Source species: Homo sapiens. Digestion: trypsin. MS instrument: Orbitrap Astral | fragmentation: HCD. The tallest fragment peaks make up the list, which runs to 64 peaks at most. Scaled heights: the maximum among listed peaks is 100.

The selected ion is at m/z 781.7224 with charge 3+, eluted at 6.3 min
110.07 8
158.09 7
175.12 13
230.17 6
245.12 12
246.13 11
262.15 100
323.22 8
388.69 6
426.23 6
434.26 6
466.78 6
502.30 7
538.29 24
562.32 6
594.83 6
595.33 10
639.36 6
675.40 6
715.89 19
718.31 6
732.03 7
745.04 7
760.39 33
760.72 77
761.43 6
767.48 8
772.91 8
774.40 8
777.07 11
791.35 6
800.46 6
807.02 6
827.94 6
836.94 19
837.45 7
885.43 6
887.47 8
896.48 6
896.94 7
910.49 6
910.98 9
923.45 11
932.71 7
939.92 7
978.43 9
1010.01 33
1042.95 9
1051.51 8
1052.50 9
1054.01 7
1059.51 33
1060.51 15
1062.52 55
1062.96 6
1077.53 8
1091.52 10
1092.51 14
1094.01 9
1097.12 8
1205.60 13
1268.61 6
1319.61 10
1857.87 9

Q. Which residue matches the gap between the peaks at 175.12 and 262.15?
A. Difference 87.03, in line with serine (S) (residue mass 87.03).

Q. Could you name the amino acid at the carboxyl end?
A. R (arginine).

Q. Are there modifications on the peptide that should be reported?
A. The answer is yes: a TMTpro tag on the N-terminus and oxidation on M13.

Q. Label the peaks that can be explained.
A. y1 175.12 | y2 262.15 | y10 1268.61 | b1 434.26 | b2 562.32 | b3 675.40 | b6^2 538.29 | b7^2 594.83 | b9^2 715.89 | b10^2 772.91 | b11^2 836.94 | b12^2 910.49 | y1-NH3 158.09 | y2-NH3 245.12 | y8-CH4SO 978.43 | y11-CH4SO 1319.61 | b11-H2O^2 827.94 | p-CH4SO^3 760.39 | p-CH4SO^3 isotope 760.72

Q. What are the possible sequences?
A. (tmtpro)-EQIREDILENQFM(ox)DSR
Probability: 99%

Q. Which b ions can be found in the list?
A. b1, b2, b3, b6, b7, b9, b10, b11 and b12.

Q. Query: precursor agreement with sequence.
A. The m/z calculates to 781.7238, so the error is -1.9 ppm.

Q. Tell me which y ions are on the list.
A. y1, y2 and y10.